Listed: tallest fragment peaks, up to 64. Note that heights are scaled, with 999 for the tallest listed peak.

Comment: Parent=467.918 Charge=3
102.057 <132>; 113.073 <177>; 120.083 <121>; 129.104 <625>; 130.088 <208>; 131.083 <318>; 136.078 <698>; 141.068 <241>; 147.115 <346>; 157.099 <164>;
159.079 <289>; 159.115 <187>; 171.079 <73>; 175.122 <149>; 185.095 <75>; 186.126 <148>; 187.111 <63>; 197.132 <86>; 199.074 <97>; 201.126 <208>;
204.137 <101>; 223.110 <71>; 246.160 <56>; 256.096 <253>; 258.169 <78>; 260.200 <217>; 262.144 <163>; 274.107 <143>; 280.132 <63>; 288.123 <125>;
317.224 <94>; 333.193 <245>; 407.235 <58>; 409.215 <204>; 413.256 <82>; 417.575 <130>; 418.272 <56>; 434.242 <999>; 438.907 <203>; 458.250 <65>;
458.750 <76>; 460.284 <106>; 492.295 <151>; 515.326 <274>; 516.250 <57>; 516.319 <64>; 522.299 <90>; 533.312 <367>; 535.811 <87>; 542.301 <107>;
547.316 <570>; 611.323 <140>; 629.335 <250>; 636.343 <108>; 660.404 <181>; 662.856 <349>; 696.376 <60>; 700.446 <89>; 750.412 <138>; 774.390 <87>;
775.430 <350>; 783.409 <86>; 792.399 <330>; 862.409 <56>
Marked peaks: 147.115 = y1 +K; 204.137 = y2 +G; 317.224 = y3 +L; 159.115 = y3^2; 418.272 = y4 +T; 515.326 = y5 +P; 258.169 = y5^2; 700.446 = y7 +GK; 492.295 = y9^2 +PW; 535.811 = y10^2 +S; 438.907 = y12^3 +PM[Oxidation]; 185.095 = b2 +SP; 129.104 = y1-H2O; 130.088 = y1-NH3; 186.126 = y2-H2O; 187.111 = y2-NH3; 201.126 = y4-NH3^2; 157.099 = a2
ID: SPM[Oxidation]SPWGKPTLGK [near certain]
Molecular formula: C63H100N16O18S; Explained intensity: 26%; Bonds covered: 10 of 12; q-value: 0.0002; Protein match: Large ribosomal subunit protein uL2 (rplB, A0A1D2JV97); Taxon: Brochothrix thermosphacta; Precursor neutral mass: 1400.732 Da

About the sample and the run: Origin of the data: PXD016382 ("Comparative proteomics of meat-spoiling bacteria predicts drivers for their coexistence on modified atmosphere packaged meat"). Digestion enzyme: trypsin. Which instrument and fragmentation? Q Exactive HF-X and HCD.